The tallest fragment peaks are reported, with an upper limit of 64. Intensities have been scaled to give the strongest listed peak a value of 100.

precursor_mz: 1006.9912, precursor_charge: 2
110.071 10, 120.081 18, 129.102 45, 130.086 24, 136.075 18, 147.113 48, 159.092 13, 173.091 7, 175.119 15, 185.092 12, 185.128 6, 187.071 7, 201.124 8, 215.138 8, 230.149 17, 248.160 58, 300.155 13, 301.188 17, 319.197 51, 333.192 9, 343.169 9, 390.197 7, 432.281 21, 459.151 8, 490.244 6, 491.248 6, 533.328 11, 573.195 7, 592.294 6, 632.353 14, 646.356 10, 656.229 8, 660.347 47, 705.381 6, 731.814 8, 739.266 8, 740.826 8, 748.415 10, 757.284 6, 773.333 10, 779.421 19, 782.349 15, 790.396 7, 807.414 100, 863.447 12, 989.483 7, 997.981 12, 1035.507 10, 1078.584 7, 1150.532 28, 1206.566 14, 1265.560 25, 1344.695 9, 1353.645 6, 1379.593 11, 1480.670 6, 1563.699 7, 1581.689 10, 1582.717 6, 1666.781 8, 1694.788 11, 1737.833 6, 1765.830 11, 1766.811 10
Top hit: RGEFGIFPMDDNTTLATK
Chance of being right: 0.99
Modified residues: none
Elemental formula: C88H137N23O29S
Monoisotopic mass: 2011.9673 Da
Bonds covered: 13 of 17
Protein: Triosephosphate isomerase (PCOR1329_LOCUS8507, A0ABN9Q7H6)
Observed mass: 2011.968 Da
Residues the ladder does not order: R1-E3, G5-I6, P8-M9
Identified fragments:
b7: 807.414
y2: 248.160
y3: 319.197
y1: 147.113
b6: 660.347
y1-H2O: 129.102
b10: 1150.532
b11: 1265.560
y1-NH3: 130.086
y4: 432.281
a7: 779.421
F immonium: 120.081
y3-H2O: 301.188
y2-H2O: 230.149
b14-H2O^2+: 782.349
y11: 1206.566
a6: 632.353
p-H2O^2+: 997.981
y8: 863.447
b16: 1765.830
b15: 1694.788
b12: 1379.593
y5: 533.328
y7: 748.415
b14: 1581.689
b9: 1035.507
b3: 343.169
internal PMDD: 459.151
internal TL: 215.138
a15: 1666.781
b13^2+: 740.826
internal AT: 173.091
internal GE: 187.071
internal PMDDN: 573.195
b14-H2O: 1563.699
b7-NH3: 790.396
internal LA: 185.128
a16: 1737.833
b4: 490.244
y12: 1353.645

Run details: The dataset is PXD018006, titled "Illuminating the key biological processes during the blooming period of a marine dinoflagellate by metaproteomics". Taxonomy: Prorocentrum donghaiense. Experimental condition: material: cells (field phytoplankton); setting: coastal sea, dinoflagellate bloom area; extract: tryptic peptides, high-pH reversed-phase fraction. The peptides result from digestion with trypsin. Instrument = Q Exactive HF; fragmentation = HCD.